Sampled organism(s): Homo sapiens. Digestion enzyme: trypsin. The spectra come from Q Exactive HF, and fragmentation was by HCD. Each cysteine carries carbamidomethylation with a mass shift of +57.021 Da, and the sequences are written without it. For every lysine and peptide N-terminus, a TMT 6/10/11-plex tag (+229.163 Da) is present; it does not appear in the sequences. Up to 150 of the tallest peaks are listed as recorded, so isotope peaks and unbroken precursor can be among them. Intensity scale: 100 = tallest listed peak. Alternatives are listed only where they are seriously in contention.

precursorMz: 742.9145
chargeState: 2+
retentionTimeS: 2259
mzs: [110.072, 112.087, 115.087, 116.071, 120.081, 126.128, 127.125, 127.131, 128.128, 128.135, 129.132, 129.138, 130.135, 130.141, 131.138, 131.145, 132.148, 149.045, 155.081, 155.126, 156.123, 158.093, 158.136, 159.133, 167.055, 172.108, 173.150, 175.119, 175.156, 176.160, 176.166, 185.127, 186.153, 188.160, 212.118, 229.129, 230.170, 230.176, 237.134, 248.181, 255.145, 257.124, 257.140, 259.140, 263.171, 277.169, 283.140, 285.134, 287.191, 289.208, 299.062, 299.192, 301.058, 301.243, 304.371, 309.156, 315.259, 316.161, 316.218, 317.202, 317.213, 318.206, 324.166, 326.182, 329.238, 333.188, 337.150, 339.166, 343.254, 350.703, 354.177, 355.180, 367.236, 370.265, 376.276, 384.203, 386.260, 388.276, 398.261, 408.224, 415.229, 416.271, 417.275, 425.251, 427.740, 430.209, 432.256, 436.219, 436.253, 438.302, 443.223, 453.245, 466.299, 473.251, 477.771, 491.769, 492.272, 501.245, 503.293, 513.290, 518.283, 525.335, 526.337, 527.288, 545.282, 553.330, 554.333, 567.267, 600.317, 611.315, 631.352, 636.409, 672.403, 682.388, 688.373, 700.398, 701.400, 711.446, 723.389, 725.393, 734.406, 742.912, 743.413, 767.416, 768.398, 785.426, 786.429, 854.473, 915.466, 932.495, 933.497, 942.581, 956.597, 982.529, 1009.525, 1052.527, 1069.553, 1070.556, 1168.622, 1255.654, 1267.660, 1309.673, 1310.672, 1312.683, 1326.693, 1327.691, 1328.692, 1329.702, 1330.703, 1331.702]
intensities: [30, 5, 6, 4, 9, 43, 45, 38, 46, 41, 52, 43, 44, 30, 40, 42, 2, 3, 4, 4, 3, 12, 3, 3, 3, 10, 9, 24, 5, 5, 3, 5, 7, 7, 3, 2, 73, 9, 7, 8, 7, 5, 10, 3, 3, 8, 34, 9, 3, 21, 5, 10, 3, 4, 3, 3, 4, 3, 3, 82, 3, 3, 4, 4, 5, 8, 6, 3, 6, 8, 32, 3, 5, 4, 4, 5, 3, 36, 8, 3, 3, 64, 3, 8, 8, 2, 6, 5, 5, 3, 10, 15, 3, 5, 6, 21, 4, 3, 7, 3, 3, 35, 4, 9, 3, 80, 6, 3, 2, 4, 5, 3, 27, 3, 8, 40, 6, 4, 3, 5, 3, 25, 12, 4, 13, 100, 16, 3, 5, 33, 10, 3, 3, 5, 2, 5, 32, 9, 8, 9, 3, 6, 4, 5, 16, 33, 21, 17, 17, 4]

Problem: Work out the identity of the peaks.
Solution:
| m/z | ion |
|---|---|
| 175.119 | y_1 +R |
| 333.188 | y_3 +GT |
| 432.256 | y_4 +V |
| 503.293 | y_5 +A |
| 631.352 | y_6 +Q |
| 688.373 | y_7 +G |
| 785.426 | y_8 +P |
| 932.495 | y_9 +F |
| 1069.553 | y_10 +H |
| 1168.622 | y_11 +V |
| 317.202 | b_1 +S |
| 416.271 | b_2 +V |
| 553.330 | b_3 +H |
| 700.398 | b_4 +F |
| 854.473 | b_6 +PG |
| 427.740 | b_6++ |
| 982.529 | b_7 +Q |
| 491.769 | b_7++ |
| 527.288 | b_8++ +A |
| 158.093 | y_1-NH3 |
| 259.140 | y_2-NH3 |
| 316.161 | y_3-NH3 |
| 415.229 | y_4-NH3 |
| 767.416 | y_8-H2O |
| 768.398 | y_8-NH3 |
| 915.466 | y_9-NH3 |
| 1052.527 | y_10-NH3 |
| 398.261 | b_2-H2O |
| 682.388 | b_4-H2O |
| 518.283 | b_8-H2O++ |
| 289.208 | a_1 |
| 388.276 | a_2 |
| 525.335 | a_3 |
| 672.403 | a_4 |
| 742.912 | precursor++ |
| 155.081 | internal PG |
| 237.134 | internal VH |
| 257.124 | internal GQA |
| 257.140 | internal HF-CO |
| 283.140 | internal PGQ |
| 285.134 | internal HF |
| 354.177 | internal PGQA |
| 384.203 | internal VHF |
| 430.209 | internal FPGQ |
| 453.245 | internal PGQAV |
| 110.072 | imm H |
| 112.087 | imm R-NH3 |
| 120.081 | imm F |
| 230.170 | intact tag |
| 126.128 | tag reporter |
| 127.125 | tag reporter |
| 127.131 | tag reporter |
| 128.128 | tag reporter |
| 128.135 | tag reporter |
| 129.132 | tag reporter |
| 129.138 | tag reporter |
| 130.135 | tag reporter |
| 130.141 | tag reporter |
| 131.138 | tag reporter |
| 131.145 | tag reporter |
| 132.148 | tag reporter M+1 |
| 318.206 | b_1 M+1 |
| 355.180 | internal PGQA M+1 |
| 417.275 | b_2 M+1 |
| 492.272 | b_7++ M+1 |
| 526.337 | a_3 M+1 |
| 554.333 | b_3 M+1 |
| 701.400 | b_4 M+1 |
| 743.413 | precursor++ M+1 |
| 786.429 | y_8 M+1 |
| 933.497 | y_9 M+1 |
| 1070.556 | y_10 M+1 |

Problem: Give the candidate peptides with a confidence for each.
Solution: SVHFPGQAVGTR, probability 99%

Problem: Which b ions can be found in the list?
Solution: b1, b2, b3, b4, b6, b7 and b8.

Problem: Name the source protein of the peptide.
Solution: Glutamine--fructose-6-phosphate aminotransferase [isomerizing] 1 (GFPT1, Q06210), residues 191 to 202.

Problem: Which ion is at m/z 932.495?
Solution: The peak at m/z 932.495 is assigned to y_9, which represents the last 9 residues (FPGQAVGTR), charge 1+.